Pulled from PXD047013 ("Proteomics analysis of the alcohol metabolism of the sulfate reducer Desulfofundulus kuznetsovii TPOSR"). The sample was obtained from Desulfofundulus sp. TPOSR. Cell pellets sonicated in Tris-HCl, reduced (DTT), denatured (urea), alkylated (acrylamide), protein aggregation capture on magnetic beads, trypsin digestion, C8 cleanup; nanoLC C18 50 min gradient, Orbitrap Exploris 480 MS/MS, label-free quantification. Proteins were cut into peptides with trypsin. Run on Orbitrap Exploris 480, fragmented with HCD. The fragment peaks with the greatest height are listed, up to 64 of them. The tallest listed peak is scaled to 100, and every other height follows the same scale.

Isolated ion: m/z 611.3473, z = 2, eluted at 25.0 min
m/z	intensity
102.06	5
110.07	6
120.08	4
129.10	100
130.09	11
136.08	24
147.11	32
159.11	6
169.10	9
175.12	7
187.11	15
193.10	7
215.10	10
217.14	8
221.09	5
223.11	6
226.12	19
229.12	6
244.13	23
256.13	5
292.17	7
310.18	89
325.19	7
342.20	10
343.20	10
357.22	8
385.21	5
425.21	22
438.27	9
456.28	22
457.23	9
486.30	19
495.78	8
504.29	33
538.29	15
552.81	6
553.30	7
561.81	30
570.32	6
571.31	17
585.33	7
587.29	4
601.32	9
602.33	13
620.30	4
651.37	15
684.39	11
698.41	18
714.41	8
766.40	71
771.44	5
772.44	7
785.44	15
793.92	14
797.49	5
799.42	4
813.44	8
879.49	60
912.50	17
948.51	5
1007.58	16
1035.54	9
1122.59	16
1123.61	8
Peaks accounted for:
y1	147.11
y2	310.18
y3	425.21
y4	538.29
y5	651.37
y6	766.40
y7	879.49
y8	1007.58
y8^2	504.29
y9	1122.59
y9^2	561.81
b2	215.10
b3	343.20
b4	456.28
b5	571.31
b6	684.39
b7	797.49
b8	912.50
y1-H2O	129.10
y1-NH3	130.09
y2-H2O	292.17
y8-NH3^2	495.78
y9-H2O^2	552.81
b3-H2O	325.19
b4-H2O	438.27
b5-H2O	553.30
a2	187.11
precursor-H2O^2	602.33
int ID	229.12
int DK	244.13
int IDI	342.20
int DKI	357.22
int DIID	457.23
imm. Y	136.08
Call: VDKIDIIDYK [highly likely]
Modifications: none | Chemical formula: C56H92N12O18 | Theoretical neutral mass: 1220.6653 Da | Backbone bonds with an ion: 9 of 9 | Source protein: Small ribosomal subunit protein bS18 (rpsR, A0A1M6D4E3) | Position in protein: 19-28 | Precursor neutral mass: 1220.680 Da | Peptide ends: one end was not made by the enzyme